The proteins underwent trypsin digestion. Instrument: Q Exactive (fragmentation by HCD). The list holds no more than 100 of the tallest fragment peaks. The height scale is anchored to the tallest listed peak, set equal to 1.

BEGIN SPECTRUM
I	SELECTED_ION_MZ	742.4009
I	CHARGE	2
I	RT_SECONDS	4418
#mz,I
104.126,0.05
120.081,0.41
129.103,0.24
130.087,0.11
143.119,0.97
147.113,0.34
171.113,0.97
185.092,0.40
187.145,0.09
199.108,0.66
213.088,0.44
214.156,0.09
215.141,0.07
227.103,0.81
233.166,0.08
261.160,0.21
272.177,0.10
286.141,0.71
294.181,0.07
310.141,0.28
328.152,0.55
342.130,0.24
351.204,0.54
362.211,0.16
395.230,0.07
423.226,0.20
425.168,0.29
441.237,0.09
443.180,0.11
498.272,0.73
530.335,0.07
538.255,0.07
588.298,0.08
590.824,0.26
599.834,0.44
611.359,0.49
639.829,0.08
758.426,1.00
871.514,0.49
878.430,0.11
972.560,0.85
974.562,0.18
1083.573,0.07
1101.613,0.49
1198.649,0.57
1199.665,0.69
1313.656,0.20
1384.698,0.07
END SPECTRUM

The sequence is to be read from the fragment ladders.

At charge 2+, a precursor m/z of 742.4009 gives a neutral mass of 1482.787 Da.

y ions in order from the C-terminus, measured from water plus a proton (19.018):
y1 147.113: +128.095 = K
y2 294.181: +147.068 = F
y3 351.204: +57.023 = G
y4 498.272: +147.068 = F
y5 611.359: +113.087 = L/I
y6 758.426: +147.067 = F
y7 871.514: +113.088 = L/I
y8 972.560: +101.046 = T
y9 1101.613: +129.053 = E
y10 1198.649: +97.036 = P
y12 1384.698: +186.049 = a gap that fits A + D, or E + G (order open)
The whole peptide (MH+) lies 99.10 above the last y ion, matching V

The b ions, taken from the N-terminus, build up from a proton (1.007):
b2 171.113: +170.106 = a gap that fits A + V, or G + L/I (order open)
b3 286.141: +115.028 = D

Given the precursor mass, the b ion at 171.113 and the y ion at 1384.698 break bonds that are 71.01 apart: A

This spectrum was matched to VADPETIFLFGFK, which has a computed mass of 1482.776 Da. Note that the steps do not separate L from I.

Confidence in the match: firm
Assigned peaks: {"y6": 758.43, "a2": 143.12, "b2": 171.11, "y8": 972.56, "internal PE": 227.10, "y4": 498.27, "b3": 286.14, "internal PE-CO": 199.11, "y10": 1198.65, "internal PET": 328.15, "y3": 351.20, "y7": 871.51, "y9": 1101.61, "y5": 611.36, "y10 2+": 599.83, "internal DP": 213.09, "imm(F)": 120.08, "internal DP-CO": 185.09, "y1": 147.11, "internal PET-H2O": 310.14, "y10-H2O 2+": 590.82, "y1-H2O": 129.10, "internal DPE": 342.13, "internal IF": 261.16, "internal TIF": 362.21, "internal DPET": 443.18, "y1-NH3": 130.09, "internal TI-CO": 187.15, "internal PETI": 441.24, "internal IF-CO": 233.17, "y9-H2O": 1083.57, "internal TI": 215.14, "y12": 1384.70, "y2": 294.18}